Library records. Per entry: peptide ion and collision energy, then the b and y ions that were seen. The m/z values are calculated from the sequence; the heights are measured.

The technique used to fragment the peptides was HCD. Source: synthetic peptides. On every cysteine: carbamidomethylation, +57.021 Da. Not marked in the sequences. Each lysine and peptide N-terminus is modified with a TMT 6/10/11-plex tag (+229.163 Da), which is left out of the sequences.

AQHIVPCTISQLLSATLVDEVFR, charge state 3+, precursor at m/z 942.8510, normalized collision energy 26
175.119;3 [y(1)]
283.666;3 [b(3)²⁺]
322.187;4 [y(2)]
340.208;6 [b(4)²⁺]
389.742;7 [b(5)²⁺]
421.256;3 [y(3)]
429.266;1 [b(2)]
518.284;6 [b(7)²⁺]
550.298;8 [y(4)]
566.325;6 [b(3)]
568.801;12 [y(10)²⁺]
625.343;13 [y(11)²⁺]
665.325;16 [y(5)]
668.866;16 [b(10)²⁺]
679.409;15 [b(4)]
732.895;56 [b(11)²⁺]
764.394;23 [y(6)]
778.477;86 [b(5)]
789.430;100 [y(14)²⁺]
845.979;43 [b(13)²⁺]
877.478;16 [y(7)]
889.495;16 [b(14)²⁺]
925.014;4 [b(15)²⁺]
975.538;8 [b(16)²⁺]
978.525;35 [y(8)]
1025.038;22 [y(18)²⁺]
1032.080;2 [b(17)²⁺]
1035.561;2 [b(7)]
1049.563;30 [y(9)]
1074.572;2 [y(19)²⁺]
1081.614;3 [b(18)²⁺]
1136.595;67 [y(10)]
1139.127;3 [b(19)²⁺]
1203.649;2 [b(20)²⁺]
1249.679;52 [y(11)]
1253.183;1 [b(21)²⁺]
1326.717;1 [b(22)²⁺]
1336.724;3 [b(10)]
1362.763;16 [y(12)]
1464.783;1 [b(11)]
1490.821;5 [y(13)]
1577.853;14 [y(14)]
1690.937;2 [y(15)]

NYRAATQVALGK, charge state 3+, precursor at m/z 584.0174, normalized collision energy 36
376.276;40 [y(1)]
433.297;100 [y(2)]
517.783;60 [b(7)²⁺]
546.381;70 [y(3)]
567.317;50 [b(8)²⁺]
602.835;70 [b(9)²⁺]
617.418;80 [y(4)]
659.377;20 [b(10)²⁺]
716.487;20 [y(5)]

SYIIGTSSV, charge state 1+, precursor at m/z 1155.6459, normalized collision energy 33
205.118;1 [y(2)]
317.202;19 [b(1)]
480.266;68 [b(2)]
563.304;2 [y(6)]
593.350;100 [b(3)]
706.434;49 [b(4)]
763.455;23 [b(5)]
864.503;15 [b(6)]
951.535;8 [b(7)]
1038.567;5 [b(8)]

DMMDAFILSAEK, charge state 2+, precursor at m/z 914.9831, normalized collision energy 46
345.197;76 [b(1)]
376.276;21 [y(1)]
476.238;28 [b(2)]
505.318;6 [y(2)]
576.355;6 [y(3)]
607.278;14 [b(3)]
663.387;7 [y(4)]
722.305;100 [b(4)]
776.472;4 [y(5)]
793.342;41 [b(5)]
889.556;1 [y(6)]
940.411;19 [b(6)]
1053.495;4 [b(7)]

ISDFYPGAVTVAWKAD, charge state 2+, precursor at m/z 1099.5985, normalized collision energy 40
343.254;21 [b(1)]
430.286;9 [b(2)]
545.313;100 [b(3)]
562.340;15 [y(3)]
692.382;36 [b(4)]
748.419;13 [y(4)]
819.456;18 [y(5)]
827.446;19 [y(13)²⁺]
855.445;30 [b(5)]
918.525;4 [y(6)]
1009.519;6 [b(7)]
1019.572;4 [y(7)]
1080.556;10 [b(8)]
1280.672;3 [b(10)]
1343.752;4 [y(11)]

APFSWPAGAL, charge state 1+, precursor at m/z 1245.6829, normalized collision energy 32
260.160;2 [y(3)]
301.207;65 [b(1)]
331.198;1 [y(4)]
398.260;7 [b(2)]
428.250;55 [y(5)]
545.328;27 [b(3)]
614.330;27 [y(6)]
632.361;100 [b(4)]
701.362;2 [y(7)]
818.440;86 [b(5)]
915.493;3 [b(6)]
945.483;16 [y(9)]
986.530;13 [b(7)]
1043.551;11 [b(8)]
1114.588;13 [b(9)]

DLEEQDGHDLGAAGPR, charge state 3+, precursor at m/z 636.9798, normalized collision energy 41
175.119;15 [y(1)]
272.172;9 [y(2)]
329.193;15 [y(3)]
345.197;59 [b(1)]
400.230;17 [y(4)]
447.233;11 [y(9)²⁺]
458.281;50 [b(2)]
471.267;14 [y(5)]
475.744;2 [y(10)²⁺]
528.289;77 [y(6)]
533.257;2 [y(11)²⁺]
577.270;9 [b(8)²⁺]
587.324;96 [b(3)]
634.783;38 [b(9)²⁺]
641.373;100 [y(7)]
691.325;3 [b(10)²⁺]
716.366;56 [b(4)]
719.836;9 [b(11)²⁺]
755.355;2 [b(12)²⁺]
756.400;93 [y(8)]
844.425;17 [b(5)]
893.459;8 [y(9)]
950.480;14 [y(10)]
959.452;45 [b(6)]
1016.473;37 [b(7)]
1065.507;8 [y(11)]
1193.566;2 [y(12)]
1322.608;1 [y(13)]

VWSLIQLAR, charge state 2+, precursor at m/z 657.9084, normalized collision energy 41
175.119;100 [y(1)]
246.156;13 [y(2)]
329.239;79 [b(1)]
359.240;11 [y(3)]
487.299;14 [y(4)]
515.318;24 [b(2)]
600.383;12 [y(5)]
602.350;64 [b(3)]
713.467;10 [y(6)]
715.434;90 [b(4)]
800.499;29 [y(7)]
828.518;39 [b(5)]
956.577;22 [b(6)]
986.578;48 [y(8)]
1069.661;3 [b(7)]